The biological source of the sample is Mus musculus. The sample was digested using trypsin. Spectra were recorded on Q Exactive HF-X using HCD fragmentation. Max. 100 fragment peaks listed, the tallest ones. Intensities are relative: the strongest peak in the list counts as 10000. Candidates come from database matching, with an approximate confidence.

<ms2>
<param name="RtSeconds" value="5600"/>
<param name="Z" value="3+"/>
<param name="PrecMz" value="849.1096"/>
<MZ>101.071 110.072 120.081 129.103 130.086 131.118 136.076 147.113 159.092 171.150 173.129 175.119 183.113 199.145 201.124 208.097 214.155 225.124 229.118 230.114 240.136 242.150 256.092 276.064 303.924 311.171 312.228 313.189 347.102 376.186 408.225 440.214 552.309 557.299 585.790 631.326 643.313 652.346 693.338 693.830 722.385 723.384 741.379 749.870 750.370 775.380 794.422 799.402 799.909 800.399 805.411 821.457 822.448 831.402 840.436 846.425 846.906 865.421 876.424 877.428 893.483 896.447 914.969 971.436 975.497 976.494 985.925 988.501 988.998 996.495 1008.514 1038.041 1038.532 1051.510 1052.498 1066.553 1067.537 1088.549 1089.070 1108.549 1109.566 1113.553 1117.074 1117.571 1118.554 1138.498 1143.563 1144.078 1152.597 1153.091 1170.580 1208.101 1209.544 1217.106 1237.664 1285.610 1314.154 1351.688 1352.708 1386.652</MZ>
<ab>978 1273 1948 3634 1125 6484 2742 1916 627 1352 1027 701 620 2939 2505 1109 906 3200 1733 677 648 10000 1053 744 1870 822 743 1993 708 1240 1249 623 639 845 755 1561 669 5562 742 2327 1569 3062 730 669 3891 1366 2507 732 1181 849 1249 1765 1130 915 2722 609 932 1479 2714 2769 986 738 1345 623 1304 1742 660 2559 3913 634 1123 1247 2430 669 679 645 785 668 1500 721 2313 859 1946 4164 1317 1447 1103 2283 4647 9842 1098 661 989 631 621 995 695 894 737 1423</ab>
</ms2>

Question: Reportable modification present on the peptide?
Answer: No.

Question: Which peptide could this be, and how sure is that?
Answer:
  LQAGTVFVNTYNKTDVAAPFGGFK 99%

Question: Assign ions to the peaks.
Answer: 147.113 -> y1 +K | 408.225 -> y4 +GGF | 652.346 -> y6 +PF | 723.384 -> y7 +A | 794.422 -> y8 +A | 893.483 -> y9 +V | 1008.514 -> y10 +D | 1109.566 -> y11 +T | 1237.664 -> y12 +K | 1351.688 -> y13 +N | 865.421 -> y16^2 +NTY | 914.969 -> y17^2 +V | 988.501 -> y18^2 +F | 1038.041 -> y19^2 +V | 1088.549 -> y20^2 +T | 1117.074 -> y21^2 +G | 1152.597 -> y22^2 +A | 242.150 -> b2 +LQ | 313.189 -> b3 +A | 129.103 -> y1-18 | 130.086 -> y1-17 | 799.402 -> y15-18^2 | 799.909 -> y15-17^2 | 1108.549 -> y21-17^2 | 1144.078 -> y22-17^2 | 1208.101 -> y23-17^2 | 225.124 -> b2-17 | 552.309 -> b6-18 | 1089.070 -> b21-18^2 | 1117.571 -> b22-18^2 | 214.155 -> a2 | 173.129 -> int TV-28 | 183.113 -> int TV-18 | 201.124 -> int TV | 230.114 -> int AGT | 240.136 -> int AAP | 101.071 -> immonium Q | 120.081 -> immonium F | 136.076 -> immonium Y | 988.998 -> y18^2 13C | 1153.091 -> y22^2 13C